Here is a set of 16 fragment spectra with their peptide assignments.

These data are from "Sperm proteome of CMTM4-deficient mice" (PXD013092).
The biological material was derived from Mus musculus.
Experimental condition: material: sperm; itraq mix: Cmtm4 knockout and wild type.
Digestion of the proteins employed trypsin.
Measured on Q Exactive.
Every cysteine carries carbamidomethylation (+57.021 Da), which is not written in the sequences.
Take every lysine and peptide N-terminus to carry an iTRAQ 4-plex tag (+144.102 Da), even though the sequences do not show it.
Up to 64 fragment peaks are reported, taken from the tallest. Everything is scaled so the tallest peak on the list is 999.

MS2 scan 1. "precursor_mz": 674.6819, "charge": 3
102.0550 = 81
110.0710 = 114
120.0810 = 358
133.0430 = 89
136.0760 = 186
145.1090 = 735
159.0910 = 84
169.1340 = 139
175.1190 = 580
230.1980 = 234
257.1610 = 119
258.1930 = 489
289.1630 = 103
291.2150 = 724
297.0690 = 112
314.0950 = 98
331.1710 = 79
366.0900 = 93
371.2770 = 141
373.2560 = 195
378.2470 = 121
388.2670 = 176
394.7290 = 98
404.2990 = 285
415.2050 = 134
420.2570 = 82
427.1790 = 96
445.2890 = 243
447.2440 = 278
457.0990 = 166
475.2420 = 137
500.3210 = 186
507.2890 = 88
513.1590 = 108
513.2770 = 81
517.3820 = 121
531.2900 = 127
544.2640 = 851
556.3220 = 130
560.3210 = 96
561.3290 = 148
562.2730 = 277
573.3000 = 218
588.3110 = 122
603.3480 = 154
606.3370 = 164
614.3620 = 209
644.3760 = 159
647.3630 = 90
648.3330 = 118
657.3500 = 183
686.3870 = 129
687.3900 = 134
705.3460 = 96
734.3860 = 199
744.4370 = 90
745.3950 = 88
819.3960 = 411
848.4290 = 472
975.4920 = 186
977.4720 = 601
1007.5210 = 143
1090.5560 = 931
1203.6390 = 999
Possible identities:
* LSSSEGNPVDDMELIK - 0.99
Mass error: +0.4 ppm
Interpreted peaks:
y9	1203.6390
tag ion	145.1090
y1	291.2150
b1	258.1930
b7	819.3960
y2	404.2990
a1	230.1980
y7	1007.5210
y3	517.3820
b5	648.3330
internal PVDD	427.1790
b6	705.3460
imm. E	102.0550

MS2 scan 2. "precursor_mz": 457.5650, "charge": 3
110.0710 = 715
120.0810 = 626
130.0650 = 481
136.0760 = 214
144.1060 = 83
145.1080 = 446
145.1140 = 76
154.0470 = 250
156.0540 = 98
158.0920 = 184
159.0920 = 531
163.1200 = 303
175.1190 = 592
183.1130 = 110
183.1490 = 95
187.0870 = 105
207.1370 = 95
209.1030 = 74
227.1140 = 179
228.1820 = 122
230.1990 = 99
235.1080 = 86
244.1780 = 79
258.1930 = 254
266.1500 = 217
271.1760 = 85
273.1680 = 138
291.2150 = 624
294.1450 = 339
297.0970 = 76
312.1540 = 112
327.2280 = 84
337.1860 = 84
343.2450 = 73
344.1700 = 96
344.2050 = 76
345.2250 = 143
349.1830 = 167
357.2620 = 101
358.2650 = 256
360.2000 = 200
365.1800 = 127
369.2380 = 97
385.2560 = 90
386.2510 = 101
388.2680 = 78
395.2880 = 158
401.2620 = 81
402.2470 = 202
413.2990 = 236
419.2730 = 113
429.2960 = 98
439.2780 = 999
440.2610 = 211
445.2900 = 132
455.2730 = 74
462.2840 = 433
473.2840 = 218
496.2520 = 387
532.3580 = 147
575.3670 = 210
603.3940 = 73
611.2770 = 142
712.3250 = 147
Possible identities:
* QSIWTDFSSR - 0.99
Mass error: -1.2 ppm
Interpreted peaks:
imm. F	120.0810
y1	175.1190
imm. W	159.0920
tag ion	145.1080
y4	496.2520
b3	473.2840
b2	360.2000
y1-NH3	158.0920
y3	349.1830
y6	712.3250
y5	611.2770
b1	273.1680
a3	445.2900
b3-H2O	455.2730

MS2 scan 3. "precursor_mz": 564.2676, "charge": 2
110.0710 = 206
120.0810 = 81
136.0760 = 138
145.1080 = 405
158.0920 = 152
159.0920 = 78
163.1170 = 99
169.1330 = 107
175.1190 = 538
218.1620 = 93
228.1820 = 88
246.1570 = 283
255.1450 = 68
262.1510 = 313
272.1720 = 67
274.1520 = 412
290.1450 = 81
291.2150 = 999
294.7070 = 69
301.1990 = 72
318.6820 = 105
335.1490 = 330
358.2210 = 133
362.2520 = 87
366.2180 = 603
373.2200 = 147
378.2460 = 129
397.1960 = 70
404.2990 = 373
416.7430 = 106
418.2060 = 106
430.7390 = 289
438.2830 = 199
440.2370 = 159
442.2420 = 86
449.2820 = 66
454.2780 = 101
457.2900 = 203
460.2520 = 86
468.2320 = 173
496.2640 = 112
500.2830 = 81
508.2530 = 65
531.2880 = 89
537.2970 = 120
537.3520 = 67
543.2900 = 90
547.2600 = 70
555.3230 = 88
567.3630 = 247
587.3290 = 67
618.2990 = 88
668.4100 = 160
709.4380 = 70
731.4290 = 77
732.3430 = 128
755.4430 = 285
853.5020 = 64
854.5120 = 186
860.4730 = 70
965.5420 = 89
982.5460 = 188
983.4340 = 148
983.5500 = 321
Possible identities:
* TAVFDDCR - 0.90
Mass error: +0.7 ppm
Interpreted peaks:
y1	175.1190
tag ion	145.1080
y2	335.1490
b1	246.1570
y1-NH3	158.0920
a1	218.1620
imm. F	120.0810

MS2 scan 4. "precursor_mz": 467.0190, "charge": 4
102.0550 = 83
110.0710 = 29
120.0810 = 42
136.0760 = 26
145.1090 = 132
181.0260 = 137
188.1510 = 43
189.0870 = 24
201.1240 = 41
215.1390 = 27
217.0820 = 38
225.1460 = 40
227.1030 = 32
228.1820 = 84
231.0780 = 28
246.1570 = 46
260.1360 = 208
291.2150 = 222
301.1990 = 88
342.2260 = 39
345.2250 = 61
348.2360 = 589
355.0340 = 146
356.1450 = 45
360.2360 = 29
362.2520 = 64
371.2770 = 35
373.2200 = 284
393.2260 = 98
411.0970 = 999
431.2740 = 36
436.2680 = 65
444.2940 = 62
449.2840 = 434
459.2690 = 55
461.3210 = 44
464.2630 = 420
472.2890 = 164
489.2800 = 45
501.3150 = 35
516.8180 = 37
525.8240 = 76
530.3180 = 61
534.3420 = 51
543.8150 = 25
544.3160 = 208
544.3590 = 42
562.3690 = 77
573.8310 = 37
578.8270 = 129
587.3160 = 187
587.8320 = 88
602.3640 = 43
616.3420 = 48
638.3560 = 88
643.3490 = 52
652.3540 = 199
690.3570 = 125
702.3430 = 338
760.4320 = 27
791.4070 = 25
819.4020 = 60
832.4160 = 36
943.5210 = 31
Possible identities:
* DLVDDLKSELTGK - 0.99
Mass error: -2.7 ppm
Interpreted peaks:
y2	348.2360
y3	449.2840
b5	702.3430
b2	373.2200
y1	291.2150
b7 2+	544.3160
b1	260.1360
b9 2+	652.3540
b4	587.3160
b3	472.2890
tag ion	145.1090
b8-H2O 2+	578.8270
b8 2+	587.8320
imm. E	102.0550
y4	562.3690
y7 2+	525.8240
a3	444.2940
a2	345.2250
b9-H2O 2+	643.3490
internal DDLK	616.3420
internal KSE	489.2800
internal LKSE	602.3640
y4-H2O	544.3590
y3 2+	225.1460
internal KS-H2O	342.2260
internal SE	217.0820
y7-H2O 2+	516.8180
y3-H2O	431.2740
internal DLK	501.3150
internal KS	360.2360
internal LT	215.1390
y6-H2O	760.4320
internal SE-CO	189.0870

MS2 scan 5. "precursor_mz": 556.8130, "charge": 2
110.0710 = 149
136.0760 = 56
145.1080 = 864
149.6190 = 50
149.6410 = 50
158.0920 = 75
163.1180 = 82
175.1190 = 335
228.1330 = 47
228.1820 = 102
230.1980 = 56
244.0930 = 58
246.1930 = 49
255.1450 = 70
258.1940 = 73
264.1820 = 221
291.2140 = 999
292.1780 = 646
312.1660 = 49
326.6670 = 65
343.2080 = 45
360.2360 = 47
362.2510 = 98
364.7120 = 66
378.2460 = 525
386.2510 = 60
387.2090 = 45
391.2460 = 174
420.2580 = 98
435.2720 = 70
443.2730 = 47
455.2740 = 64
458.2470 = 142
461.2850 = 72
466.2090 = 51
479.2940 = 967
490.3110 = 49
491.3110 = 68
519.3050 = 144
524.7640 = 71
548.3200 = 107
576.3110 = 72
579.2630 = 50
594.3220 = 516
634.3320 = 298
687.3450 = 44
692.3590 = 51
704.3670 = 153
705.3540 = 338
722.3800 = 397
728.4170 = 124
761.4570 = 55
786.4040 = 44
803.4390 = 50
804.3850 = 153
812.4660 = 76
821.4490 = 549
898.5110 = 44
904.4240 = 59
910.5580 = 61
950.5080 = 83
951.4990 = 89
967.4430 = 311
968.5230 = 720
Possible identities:
* FVQDTSK - 0.99
Mass error: -0.2 ppm
Interpreted peaks:
y1	291.2140
y3	479.2940
tag ion	145.1080
b1	292.1780
y6	821.4490
y2	378.2460
y4	594.3220
y5	722.3800
y5-NH3	705.3540
b4	634.3320
a1	264.1820
b2	391.2460
y5-H2O	704.3670
b3	519.3050
y4-H2O	576.3110
y3-H2O	461.2850
a3	491.3110
internal QD	244.0930
y6-H2O	803.4390
y2-H2O	360.2360
internal VQ	228.1330

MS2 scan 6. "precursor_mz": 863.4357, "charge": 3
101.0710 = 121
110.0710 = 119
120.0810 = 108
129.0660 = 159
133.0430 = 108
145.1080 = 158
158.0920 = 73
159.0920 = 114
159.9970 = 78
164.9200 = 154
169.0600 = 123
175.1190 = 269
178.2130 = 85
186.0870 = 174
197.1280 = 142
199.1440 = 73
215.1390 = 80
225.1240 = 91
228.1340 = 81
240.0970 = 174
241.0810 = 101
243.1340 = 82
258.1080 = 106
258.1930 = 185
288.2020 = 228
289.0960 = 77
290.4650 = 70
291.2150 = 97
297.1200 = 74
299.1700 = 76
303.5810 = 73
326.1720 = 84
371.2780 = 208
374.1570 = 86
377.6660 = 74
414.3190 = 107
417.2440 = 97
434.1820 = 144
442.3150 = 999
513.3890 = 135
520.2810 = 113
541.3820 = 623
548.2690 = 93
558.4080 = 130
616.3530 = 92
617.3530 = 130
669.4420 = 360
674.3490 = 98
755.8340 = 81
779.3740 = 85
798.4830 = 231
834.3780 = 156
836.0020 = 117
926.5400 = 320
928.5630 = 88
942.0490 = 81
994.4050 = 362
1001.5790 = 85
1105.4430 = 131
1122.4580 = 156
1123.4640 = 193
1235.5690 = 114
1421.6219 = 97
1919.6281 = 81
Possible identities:
* LLAVQEQLEGQLQCCQEELR - 0.99
Mass error: -0.1 ppm
Interpreted peaks:
b3	442.3150
b4	541.3820
y7	994.4050
b5	669.4420
b7	926.5400
y1	175.1190
b6	798.4830
y2	288.2020
b2	371.2780
y8 M+1	1123.4640
b1	258.1930
internal GQ	186.0870
internal QE-H2O	240.0970
tag ion	145.1080
y8	1122.4580
y6	834.3780
a4	513.3890
y8-NH3	1105.4430
imm. Q	101.0710
imm. C(cam)	133.0430
a3	414.3190
internal QE	258.1080
y5	674.3490
y3	417.2440
internal LE-H2O	225.1240
internal LE	243.1340
internal VQ	228.1340
internal LE-CO	215.1390
internal QC	289.0960
internal AVQ	299.1700
y1-NH3	158.0920

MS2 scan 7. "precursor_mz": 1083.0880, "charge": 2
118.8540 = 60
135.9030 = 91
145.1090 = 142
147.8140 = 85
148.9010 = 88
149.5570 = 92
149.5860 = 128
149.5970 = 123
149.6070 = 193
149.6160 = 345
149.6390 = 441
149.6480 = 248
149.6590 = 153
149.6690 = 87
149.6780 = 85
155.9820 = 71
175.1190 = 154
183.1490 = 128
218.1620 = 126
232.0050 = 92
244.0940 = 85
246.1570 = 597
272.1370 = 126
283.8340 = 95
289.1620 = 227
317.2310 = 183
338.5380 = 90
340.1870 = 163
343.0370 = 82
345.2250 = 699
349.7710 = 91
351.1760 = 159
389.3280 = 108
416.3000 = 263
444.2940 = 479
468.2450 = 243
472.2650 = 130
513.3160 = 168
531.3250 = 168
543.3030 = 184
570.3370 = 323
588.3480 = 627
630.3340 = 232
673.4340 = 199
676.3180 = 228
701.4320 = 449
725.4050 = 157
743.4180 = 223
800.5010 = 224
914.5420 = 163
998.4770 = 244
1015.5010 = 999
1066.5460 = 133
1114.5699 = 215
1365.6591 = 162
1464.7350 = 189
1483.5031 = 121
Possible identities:
* TVVSGLVNHVPLEQMQNR - 0.99
Mass error: +3.2 ppm
Interpreted peaks:
y8	1015.5010
b2	345.2250
b5	588.3480
b1	246.1570
b3	444.2940
b6	701.4320
b5-H2O	570.3370
a3	416.3000
y8-NH3	998.4770
internal PLEQ	468.2450
y5	676.3180
y2	289.1620
b7	800.5010
y9	1114.5699
a6	673.4340
y12	1464.7350
a2	317.2310
b4-H2O	513.3160
b4	531.3250
internal PLE	340.1870
b8	914.5420
y11	1365.6591
internal VNH	351.1760
y1	175.1190
tag ion	145.1090
a1	218.1620
y2-NH3	272.1370

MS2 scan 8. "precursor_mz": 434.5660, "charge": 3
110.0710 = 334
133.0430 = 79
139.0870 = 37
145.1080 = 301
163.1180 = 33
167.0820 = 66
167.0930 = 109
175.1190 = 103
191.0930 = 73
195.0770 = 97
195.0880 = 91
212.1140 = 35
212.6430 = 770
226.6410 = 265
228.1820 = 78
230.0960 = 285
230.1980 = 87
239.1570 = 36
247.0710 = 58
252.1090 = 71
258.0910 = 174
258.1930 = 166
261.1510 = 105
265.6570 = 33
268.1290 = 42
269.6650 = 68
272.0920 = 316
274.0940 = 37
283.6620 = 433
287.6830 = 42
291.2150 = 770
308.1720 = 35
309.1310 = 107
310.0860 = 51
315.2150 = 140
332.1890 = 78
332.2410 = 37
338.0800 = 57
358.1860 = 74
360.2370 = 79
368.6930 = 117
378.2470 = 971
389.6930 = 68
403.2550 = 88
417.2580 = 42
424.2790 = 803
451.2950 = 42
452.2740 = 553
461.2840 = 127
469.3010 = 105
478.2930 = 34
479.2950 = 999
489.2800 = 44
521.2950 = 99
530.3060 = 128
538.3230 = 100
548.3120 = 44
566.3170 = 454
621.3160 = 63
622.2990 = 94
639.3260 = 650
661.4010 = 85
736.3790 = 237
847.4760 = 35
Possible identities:
* LGHNPCTSK - 0.99
Mass error: -3.0 ppm
Interpreted peaks:
y3	479.2950
y2	378.2470
a3	424.2790
y1	291.2150
y4	639.3260
b3	452.2740
b4	566.3170
b4 2+	283.6620
imm. H	110.0710
tag ion	145.1080
internal PC-CO	230.0960
b3 2+	226.6410
y5	736.3790
internal PC	258.0910
b1	258.1930
b2	315.2150
y3-H2O	461.2840
y5 2+	368.6930
internal GH-CO	167.0930
internal GHN	309.1310
a4	538.3230
y4-NH3	622.2990
internal GH	195.0880
a1	230.1980
imm. C(cam)	133.0430
y2-H2O	360.2370
b5 2+	332.1890
internal HN	252.1090
y4-H2O	621.3160
b4-H2O	548.3120

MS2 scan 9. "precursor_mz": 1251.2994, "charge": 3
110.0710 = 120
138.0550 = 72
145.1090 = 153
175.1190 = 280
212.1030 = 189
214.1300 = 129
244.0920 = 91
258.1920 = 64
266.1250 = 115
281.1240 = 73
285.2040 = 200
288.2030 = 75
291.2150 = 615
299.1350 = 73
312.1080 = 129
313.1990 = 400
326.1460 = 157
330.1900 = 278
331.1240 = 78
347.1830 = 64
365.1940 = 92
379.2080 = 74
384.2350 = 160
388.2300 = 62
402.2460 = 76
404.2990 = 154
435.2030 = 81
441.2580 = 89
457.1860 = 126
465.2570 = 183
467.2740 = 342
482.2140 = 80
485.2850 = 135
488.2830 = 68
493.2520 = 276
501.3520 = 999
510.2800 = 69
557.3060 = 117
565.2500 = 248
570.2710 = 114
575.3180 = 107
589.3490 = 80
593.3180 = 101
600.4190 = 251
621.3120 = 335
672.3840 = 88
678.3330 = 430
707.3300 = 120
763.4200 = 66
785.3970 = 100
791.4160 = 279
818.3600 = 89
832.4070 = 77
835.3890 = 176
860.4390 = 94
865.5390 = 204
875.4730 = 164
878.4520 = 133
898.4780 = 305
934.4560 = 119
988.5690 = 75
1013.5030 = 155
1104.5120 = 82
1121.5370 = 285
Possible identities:
* GQYQGLSQDPNSLSNLDQDLPNNMIHQVPIK - 0.90
Mass error: -3.1 ppm
Interpreted peaks:
y3	501.3520
y1	291.2150
b5	678.3330
b4	621.3120
b9	1121.5370
b6	791.4160
b2	330.1900
b3	493.2520
y4	600.4190
y6	865.5390
internal PN	212.1030
a3	465.2570
internal PNN	326.1460
y2	404.2990
tag ion	145.1090
b7	878.4520
internal PNNM	457.1860
imm. H	110.0710
internal PNNMIH	707.3300
internal HQ	266.1250
internal PNNMI	570.2710
a4	593.3180
b7-H2O	860.4390
internal HQV	365.1940
internal QD	244.0920
b9-NH3	1104.5120
internal SQD	331.1240
internal IHQ	379.2080
internal PNS	299.1350
internal PNS-H2O	281.1240
a6	763.4200

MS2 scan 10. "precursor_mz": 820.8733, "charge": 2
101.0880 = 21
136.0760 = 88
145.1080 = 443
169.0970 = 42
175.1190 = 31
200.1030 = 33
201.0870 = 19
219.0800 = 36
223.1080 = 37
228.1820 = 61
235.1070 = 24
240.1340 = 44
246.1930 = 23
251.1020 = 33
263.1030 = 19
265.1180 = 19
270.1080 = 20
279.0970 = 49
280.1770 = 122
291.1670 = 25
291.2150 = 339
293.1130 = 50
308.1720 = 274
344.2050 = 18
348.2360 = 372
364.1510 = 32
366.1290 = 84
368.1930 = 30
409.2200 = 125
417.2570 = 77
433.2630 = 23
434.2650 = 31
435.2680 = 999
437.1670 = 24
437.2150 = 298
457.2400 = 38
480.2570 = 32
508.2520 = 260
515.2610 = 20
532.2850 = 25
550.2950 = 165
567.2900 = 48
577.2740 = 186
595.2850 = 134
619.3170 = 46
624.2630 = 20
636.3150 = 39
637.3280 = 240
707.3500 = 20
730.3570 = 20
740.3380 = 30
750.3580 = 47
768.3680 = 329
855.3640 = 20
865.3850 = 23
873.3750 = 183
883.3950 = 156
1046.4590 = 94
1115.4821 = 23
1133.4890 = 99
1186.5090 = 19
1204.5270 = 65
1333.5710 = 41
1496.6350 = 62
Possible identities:
* YEASYDMSDSGK - 0.99
Mass error: +2.5 ppm
Interpreted peaks:
y3	435.2680
tag ion	145.1080
y2	348.2360
y1	291.2150
y6	768.3680
b2	437.2150
b1	308.1720
b3	508.2520
y5	637.3280
b4-H2O	577.2740
b6	873.3750
y4	550.2950
y7	883.3950
b4	595.2850
a2	409.2200
a1	280.1770
y9	1133.4890
y8	1046.4590
imm. Y	136.0760
internal SYD	366.1290
y3-H2O	417.2570
y10	1204.5270
internal YD	279.0970
a4	567.2900
y6-H2O	750.3580
y5-H2O	619.3170
y11	1333.5710
internal SY-CO	223.1080
internal MS	219.0800
internal SY	251.1020
a3	480.2570
b5-H2O	740.3380
y4-H2O	532.2850
internal ASYD	437.1670
y7-H2O	865.3850
y9-H2O	1115.4821
b6-H2O	855.3640
y10-H2O	1186.5090
internal EA	201.0870

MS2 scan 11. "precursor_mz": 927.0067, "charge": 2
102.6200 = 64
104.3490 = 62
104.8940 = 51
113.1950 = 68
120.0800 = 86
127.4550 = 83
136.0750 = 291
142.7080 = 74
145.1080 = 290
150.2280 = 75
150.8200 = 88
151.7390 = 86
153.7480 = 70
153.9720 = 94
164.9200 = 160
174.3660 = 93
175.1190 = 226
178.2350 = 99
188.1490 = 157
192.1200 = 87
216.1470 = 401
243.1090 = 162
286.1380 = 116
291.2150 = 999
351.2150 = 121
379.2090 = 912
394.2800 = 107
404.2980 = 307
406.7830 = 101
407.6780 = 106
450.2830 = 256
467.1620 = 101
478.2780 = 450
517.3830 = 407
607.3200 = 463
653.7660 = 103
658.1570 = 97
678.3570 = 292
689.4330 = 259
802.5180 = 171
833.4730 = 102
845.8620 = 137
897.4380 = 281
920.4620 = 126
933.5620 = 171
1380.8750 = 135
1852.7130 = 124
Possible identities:
* AYVEANQMLGDLIK - 0.99
Mass error: -1.1 ppm
Interpreted peaks:
y1	291.2150
b2	379.2090
b4	607.3200
b3	478.2780
y3	517.3830
b1	216.1470
y2	404.2980
b5	678.3570
imm. Y	136.0750
tag ion	145.1080
y5	689.4330
a3	450.2830
y6	802.5180
y7	933.5620
internal NQ	243.1090
a1	188.1490
b7	920.4620
a2	351.2150
internal LGD	286.1380

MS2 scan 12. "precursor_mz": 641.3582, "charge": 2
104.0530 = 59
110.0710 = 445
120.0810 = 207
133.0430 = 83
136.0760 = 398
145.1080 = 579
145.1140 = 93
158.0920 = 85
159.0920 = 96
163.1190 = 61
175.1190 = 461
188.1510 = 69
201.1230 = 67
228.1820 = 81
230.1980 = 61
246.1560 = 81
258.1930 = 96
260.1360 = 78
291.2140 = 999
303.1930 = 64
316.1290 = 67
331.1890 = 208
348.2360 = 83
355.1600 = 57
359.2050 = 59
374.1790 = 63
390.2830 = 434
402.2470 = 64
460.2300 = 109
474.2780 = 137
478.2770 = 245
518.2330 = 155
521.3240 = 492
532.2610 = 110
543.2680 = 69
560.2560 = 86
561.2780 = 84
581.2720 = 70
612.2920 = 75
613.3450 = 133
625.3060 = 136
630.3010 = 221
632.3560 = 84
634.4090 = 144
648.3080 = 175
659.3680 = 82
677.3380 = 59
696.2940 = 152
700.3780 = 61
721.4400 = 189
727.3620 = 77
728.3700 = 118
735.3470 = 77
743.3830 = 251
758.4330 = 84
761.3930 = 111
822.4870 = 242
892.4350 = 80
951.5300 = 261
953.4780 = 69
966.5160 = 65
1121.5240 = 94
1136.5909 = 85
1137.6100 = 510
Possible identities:
* WETSIMVK - 0.99
Mass error: -1.9 ppm
Interpreted peaks:
y1	291.2140
tag ion	145.1080
y3	521.3240
y2	390.2830
y7	951.5300
b5-H2O	743.3830
y6	822.4870
b4-H2O	630.3010
b1	331.1890
y5	721.4400
b4	648.3080
y4	634.4090
b5	761.3930
b2	460.2300
imm. W	159.0920
b3	561.2780
prec-H2O 2+	632.3560
b6	892.4350
b3-H2O	543.2680
internal SI	201.1230
a1	303.1930
imm. M	104.0530

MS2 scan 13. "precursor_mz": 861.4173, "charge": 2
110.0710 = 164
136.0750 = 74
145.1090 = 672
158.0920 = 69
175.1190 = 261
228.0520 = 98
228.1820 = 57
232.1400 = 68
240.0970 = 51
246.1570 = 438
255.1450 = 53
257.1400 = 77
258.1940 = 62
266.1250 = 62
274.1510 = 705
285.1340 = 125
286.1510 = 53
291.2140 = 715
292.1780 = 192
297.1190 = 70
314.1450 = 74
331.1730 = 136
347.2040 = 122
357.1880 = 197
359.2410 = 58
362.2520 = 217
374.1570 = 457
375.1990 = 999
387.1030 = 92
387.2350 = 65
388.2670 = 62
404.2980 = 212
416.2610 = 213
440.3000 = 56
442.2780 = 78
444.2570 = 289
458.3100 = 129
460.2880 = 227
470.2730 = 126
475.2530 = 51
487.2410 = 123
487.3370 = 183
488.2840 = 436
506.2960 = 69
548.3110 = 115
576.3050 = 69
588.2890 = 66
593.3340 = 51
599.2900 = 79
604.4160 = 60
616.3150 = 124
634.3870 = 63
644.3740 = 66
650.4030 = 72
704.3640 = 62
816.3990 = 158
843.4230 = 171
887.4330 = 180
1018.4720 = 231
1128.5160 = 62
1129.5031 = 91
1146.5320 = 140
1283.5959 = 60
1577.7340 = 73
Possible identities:
* FFHQMAAEQGQAGR - 0.99
Mass error: -1.5 ppm
Interpreted peaks:
tag ion	145.1090
y1	175.1190
y10	1018.4720
b1	292.1780
y9	887.4330
imm. H	110.0710
y8	816.3990
y11	1146.5320
y6	616.3150
a3	548.3110
y11-NH3	1129.5031
y6-NH3	599.2900
internal QGQ	314.1450
b3	576.3050
y1-NH3	158.0920
y2	232.1400
b4	704.3640
y11-H2O	1128.5160
y12	1283.5959
y3-NH3	286.1510

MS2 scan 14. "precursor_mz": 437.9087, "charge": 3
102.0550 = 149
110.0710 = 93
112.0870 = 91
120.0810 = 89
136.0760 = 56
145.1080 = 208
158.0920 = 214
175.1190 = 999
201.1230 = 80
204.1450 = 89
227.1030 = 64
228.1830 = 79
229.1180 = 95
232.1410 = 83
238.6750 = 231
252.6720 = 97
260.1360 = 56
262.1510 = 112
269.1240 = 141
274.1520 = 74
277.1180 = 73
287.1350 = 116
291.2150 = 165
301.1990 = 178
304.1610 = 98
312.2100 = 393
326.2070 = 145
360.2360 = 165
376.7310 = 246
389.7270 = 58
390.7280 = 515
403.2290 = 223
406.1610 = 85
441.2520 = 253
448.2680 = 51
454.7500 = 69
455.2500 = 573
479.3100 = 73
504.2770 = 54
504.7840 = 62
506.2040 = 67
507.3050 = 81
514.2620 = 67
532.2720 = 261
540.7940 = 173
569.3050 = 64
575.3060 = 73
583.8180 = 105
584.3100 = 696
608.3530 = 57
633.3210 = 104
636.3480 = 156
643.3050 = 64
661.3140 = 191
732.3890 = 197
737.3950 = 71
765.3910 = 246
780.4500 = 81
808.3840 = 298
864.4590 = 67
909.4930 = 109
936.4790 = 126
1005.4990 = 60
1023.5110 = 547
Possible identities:
* SKFEEVER - 0.99
Mass error: -2.4 ppm
Interpreted peaks:
y1	175.1190
b5 2+	455.2500
b4 2+	390.7280
y6	808.3840
y4	532.2720
y3	403.2290
y1-NH3	158.0920
tag ion	145.1080
y5	661.3140
y7 2+	540.7940
imm. E	102.0550
b3 2+	326.2070
y2-NH3	287.1350
b5	909.4930
y2	304.1610
b2 2+	252.6720
internal EV	229.1180
imm. R-NH3	112.0870
a1	204.1450
imm. F	120.0810
internal FEE	406.1610
b1	232.1410
b4	780.4500
internal EV-CO	201.1230
internal FE	277.1180
y4-H2O	514.2620
b7 2+	569.3050
y5-H2O	643.3050
b6 2+	504.7840

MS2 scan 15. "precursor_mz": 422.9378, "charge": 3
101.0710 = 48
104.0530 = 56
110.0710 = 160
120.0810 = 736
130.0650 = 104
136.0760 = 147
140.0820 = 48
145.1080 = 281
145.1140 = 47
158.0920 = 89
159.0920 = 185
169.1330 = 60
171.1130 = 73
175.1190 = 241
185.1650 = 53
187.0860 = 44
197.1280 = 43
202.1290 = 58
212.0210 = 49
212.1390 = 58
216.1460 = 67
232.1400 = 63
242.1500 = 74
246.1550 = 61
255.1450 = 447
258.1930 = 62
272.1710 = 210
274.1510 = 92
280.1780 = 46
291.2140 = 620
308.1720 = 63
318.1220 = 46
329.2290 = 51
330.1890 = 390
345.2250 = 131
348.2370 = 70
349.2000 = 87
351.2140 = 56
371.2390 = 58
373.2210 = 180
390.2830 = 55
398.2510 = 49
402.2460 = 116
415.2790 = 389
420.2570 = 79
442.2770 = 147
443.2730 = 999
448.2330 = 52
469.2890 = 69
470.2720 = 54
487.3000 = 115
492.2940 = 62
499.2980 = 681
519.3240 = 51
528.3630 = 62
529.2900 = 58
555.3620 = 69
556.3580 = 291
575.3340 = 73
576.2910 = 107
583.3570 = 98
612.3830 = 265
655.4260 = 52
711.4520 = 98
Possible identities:
* ANLIVLGAVPR - 0.99
Mass error: -2.0 ppm
Interpreted peaks:
b3	443.2730
y5	499.2980
y2-NH3	255.1450
b2	330.1890
a3	415.2790
b4	556.3580
tag ion	145.1080
y6	612.3830
y1	175.1190
y2	272.1710
y4	442.2770
y7	711.4520
y1-NH3	158.0920
internal LGA	242.1500
internal LG	171.1130
b1	216.1460
a4	528.3630
internal VP-CO	169.1330
y3	371.2390
b5	655.4260
internal VP	197.1280

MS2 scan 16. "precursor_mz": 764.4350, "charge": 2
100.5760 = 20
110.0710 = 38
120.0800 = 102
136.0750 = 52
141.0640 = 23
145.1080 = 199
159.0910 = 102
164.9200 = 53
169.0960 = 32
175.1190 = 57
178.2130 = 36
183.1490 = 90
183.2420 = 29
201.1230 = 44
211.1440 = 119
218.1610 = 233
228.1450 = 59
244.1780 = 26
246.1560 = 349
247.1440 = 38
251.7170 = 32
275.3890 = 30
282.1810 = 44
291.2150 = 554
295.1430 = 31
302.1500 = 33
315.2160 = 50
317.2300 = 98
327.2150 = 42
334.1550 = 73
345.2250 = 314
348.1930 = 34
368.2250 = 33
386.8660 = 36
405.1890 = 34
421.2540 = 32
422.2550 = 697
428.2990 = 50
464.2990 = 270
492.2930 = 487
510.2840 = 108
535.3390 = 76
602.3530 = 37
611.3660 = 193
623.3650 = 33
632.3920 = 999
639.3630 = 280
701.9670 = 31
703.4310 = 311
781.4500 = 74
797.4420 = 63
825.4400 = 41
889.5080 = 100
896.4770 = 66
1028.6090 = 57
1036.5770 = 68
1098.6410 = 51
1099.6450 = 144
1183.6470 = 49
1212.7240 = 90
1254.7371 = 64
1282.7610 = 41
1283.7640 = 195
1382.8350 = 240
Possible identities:
* TVFFWAPIMK - 0.99
Mass error: -0.6 ppm
Interpreted peaks:
y4	632.3920
y2	422.2550
y1	291.2150
b3	492.2930
b1	246.1560
b2	345.2250
y5	703.4310
b4	639.3630
a3	464.2990
a1	218.1610
tag ion	145.1080
a4	611.3660
internal PI	211.1440
y7-NH3 2+	510.2840
imm. W	159.0910
imm. F	120.0800
y6	889.5080
a2	317.2300
internal PI-CO	183.1490
y3	535.3390
internal FW	334.1550
y7	1036.5770
b6	896.4770
a5	797.4420
y8	1183.6470
internal API	282.1810
b2-H2O	327.2150
b5	825.4400
internal VF	247.1440
internal FWA	405.1890
internal AP	169.0960
internal FF	295.1430